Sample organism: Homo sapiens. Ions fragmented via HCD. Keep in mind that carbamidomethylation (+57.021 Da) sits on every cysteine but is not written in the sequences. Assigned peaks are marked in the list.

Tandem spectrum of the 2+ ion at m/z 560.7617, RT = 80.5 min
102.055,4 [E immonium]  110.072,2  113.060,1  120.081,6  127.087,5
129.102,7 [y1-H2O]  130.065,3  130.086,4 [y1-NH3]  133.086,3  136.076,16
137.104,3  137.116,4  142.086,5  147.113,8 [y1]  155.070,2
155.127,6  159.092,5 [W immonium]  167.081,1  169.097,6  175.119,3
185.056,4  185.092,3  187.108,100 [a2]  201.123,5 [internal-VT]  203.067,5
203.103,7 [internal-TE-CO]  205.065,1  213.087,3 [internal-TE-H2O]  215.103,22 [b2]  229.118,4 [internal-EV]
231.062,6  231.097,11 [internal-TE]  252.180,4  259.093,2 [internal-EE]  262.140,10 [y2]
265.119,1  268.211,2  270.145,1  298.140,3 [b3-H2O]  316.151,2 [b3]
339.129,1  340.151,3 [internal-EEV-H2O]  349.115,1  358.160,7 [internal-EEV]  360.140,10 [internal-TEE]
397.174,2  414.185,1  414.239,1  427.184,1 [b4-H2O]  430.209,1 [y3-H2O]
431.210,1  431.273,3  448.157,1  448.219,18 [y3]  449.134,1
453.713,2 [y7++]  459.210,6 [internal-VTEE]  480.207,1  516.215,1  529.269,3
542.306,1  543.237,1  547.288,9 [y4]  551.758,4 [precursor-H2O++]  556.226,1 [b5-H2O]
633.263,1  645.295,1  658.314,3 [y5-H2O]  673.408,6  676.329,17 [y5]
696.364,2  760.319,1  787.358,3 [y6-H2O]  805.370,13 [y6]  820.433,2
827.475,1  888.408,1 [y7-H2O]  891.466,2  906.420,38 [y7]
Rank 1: DVTEEVWDK
Estimated confidence: 0.99
Elemental formula: C49H73N11O19
Theoretical neutral mass: 1119.5084 Da
Explained intensity: 71%
Backbone bonds with an ion: 7 of 8
Observed mass: 1119.509 Da
Order not shown by the fragments: D1-V2